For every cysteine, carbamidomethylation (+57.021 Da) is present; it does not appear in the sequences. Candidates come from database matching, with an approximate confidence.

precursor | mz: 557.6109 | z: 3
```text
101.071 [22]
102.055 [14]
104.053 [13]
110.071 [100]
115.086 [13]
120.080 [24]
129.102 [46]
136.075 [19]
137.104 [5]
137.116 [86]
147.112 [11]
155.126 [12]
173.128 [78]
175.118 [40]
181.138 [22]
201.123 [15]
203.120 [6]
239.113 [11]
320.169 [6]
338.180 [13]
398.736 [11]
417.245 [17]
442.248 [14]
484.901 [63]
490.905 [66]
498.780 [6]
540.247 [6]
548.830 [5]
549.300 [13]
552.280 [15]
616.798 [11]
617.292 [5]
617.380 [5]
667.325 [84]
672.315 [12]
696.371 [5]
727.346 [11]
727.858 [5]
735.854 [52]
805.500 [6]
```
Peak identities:
y1 +R 175.118
y3 +LE 417.245
y8++ 552.280
y9++ +E 616.798
y10++ +T 667.325
y11++ +H 735.854
y11+++ 490.905
b2 +TV 201.123
b3 +H 338.180
y11-NH3++ 727.346
b3-H2O 320.169
a2 173.128
internal-HT 239.113
imm Q 101.071
imm E 102.055
imm H 110.071
Match: TVHTEWTQRDLER, confident, 99%
Mods: none
Precursor error: -3.8 ppm
Explained intensity: 57%
Cleavages seen: 6 of 12
Source protein: Acylamino-acid-releasing enzyme (APEH, P13798)
Location: 45-57
Species: Homo sapiens
Order taken from the database: T1-V2, W6-D10, L11-E12

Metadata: The material is from Homo sapiens. SILAC-labelled cell lysates mixed, limited proteolysis with proteinase K followed by trypsin (double digestion) or trypsin only (single digestion); bottom-up LC-MS/MS on a Q Exactive, three technical injections per biological replicate. Digestion enzyme: trypsin. The technique used to fragment the peptides was HCD.